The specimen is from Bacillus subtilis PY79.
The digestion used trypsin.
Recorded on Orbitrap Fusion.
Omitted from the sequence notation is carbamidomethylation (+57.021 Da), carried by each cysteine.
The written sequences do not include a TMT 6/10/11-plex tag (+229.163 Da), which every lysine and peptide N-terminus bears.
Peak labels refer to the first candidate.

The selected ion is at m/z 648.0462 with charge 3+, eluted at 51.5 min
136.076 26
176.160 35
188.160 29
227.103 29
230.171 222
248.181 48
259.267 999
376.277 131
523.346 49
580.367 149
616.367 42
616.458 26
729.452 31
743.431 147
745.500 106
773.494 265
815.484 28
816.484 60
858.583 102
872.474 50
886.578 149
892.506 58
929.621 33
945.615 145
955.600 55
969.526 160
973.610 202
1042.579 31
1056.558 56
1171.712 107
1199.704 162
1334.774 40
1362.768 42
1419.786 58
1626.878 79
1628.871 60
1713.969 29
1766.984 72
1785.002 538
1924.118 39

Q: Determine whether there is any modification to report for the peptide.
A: Negative.

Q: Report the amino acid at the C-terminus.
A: Lysine (K)

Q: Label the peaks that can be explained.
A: 136.076 immonium Y | 230.171 whole tag | 376.277 y1 | 523.346 y2 | 580.367 y3 | 616.458 a2 | 743.431 y4 | 745.500 a3 | 773.494 b3 | 858.583 a4 | 872.474 y5 | 886.578 b4 | 945.615 a5 | 955.600 b5-H2O | 969.526 y6 | 973.610 b5 | 1056.558 y7 | 1171.712 a7 | 1199.704 b7 | 1334.774 a8 | 1362.768 b8 | 1419.786 b9

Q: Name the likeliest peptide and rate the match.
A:
1. GKELSPEYGFK (confident, 99%)

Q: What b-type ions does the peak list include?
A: b3, b4, b5, b7, b8 and b9.

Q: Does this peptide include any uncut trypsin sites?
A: Uncut after K2; total 1.

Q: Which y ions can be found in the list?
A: y1, y2, y3, y4, y5, y6 and y7.

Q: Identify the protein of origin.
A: Arginine-binding extracellular protein ArtP (artP, P54535), residues 152 to 162.